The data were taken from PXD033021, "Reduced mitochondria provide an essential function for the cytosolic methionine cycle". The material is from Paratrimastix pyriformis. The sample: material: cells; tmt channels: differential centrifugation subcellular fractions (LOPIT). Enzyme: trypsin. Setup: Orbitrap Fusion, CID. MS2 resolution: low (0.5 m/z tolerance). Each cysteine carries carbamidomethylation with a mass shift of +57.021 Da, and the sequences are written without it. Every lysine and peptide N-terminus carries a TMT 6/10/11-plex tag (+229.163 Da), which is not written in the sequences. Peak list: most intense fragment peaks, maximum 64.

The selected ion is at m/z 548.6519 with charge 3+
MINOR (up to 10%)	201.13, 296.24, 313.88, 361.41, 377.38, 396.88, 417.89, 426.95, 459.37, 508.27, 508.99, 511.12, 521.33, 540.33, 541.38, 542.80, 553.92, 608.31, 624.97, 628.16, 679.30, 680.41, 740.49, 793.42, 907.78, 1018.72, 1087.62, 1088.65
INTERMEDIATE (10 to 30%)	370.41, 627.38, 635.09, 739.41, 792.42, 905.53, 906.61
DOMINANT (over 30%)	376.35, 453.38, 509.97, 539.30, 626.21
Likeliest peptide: DGGYGLLISYK [99%]
Mods: only the fixed ones | Calculated mass: 1642.9336 Da | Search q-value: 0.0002 | Protein: Phospholipase D (PAPYR_1545, A0ABQ8URV9) | Organism: Paratrimastix pyriformis
Annotation:
376.35: y1
539.30: y2
626.21: y3
313.88: y3^2
739.41: y4
370.41: y4^2
426.95: y5^2
679.30: b5
792.42: b6
396.88: b6^2
905.53: b7
453.38: b7^2
509.97: b8^2
635.09: b10^2
608.31: y3-18
1087.62: b9-18
542.80: precursor-18^3
377.38: y1 isotope
540.33: y2 isotope
627.38: y3 isotope
680.41: b5 isotope
740.49: y4 isotope
793.42: b6 isotope
906.61: b7 isotope
1088.65: b9-18 isotope